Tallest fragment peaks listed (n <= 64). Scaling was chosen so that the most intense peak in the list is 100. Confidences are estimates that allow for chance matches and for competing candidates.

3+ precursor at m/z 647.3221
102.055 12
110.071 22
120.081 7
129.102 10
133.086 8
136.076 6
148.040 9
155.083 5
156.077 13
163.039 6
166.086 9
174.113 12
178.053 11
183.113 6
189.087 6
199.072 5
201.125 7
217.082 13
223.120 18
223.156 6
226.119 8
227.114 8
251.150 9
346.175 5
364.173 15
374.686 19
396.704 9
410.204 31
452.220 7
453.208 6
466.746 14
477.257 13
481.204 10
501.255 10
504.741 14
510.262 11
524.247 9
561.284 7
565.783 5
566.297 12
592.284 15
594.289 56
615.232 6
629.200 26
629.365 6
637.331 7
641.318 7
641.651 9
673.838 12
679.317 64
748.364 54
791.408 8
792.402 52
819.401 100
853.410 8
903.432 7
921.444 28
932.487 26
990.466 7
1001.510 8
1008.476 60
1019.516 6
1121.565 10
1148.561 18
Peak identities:
156.077 y1 +H
227.114 y2 +A
364.173 y3 +H
477.257 y4 +L
592.284 y5 +D
679.317 y6 +S
792.402 y7 +L
396.704 y7++
921.444 y8 +E
1008.476 y9 +S
504.741 y9++
1121.565 y10 +L
561.284 y10++
673.838 y13++ +PGA
251.150 b2 +HL
481.204 b4 +DD
594.289 b5 +L
346.175 b6++ +P
748.364 b7 +G
374.686 b7++
819.401 b8 +A
410.204 b8++
932.487 b9 +L
466.746 b9++
1019.516 b10 +S
510.262 b10++
1148.561 b11 +E
903.432 y8-H2O
452.220 y8-H2O++
990.466 y9-H2O
1001.510 b10-H2O
501.255 b10-H2O++
565.783 b11-H2O++
223.156 a2
453.208 a4
566.297 a5
791.408 a8
641.318 precursor-H2O+++
641.651 precursor-NH3+++
155.083 PG internal
183.113 LS-H2O internal
189.087 SE-CO internal
199.072 SE-H2O internal
201.125 LS internal
217.082 SE internal
226.119 PGA internal
102.055 imm(E)
110.071 imm(H)
Proposed peptide: HLDDLPGALSELSDLHAH
Confidence: 99%
Modifications: none | Precursor error: +0.5 ppm | Explained intensity: 84% | Protein match: Hemoglobin subunit alpha (HBA, P01966) | Location: 73-90 | Precursor neutral mass: 1938.944 Da | Order not fixed by the main ion series: H1-L2

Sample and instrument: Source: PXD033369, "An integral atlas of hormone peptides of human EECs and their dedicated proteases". Source species: Homo sapiens. Protease: none. MS used: Orbitrap Exploris 480.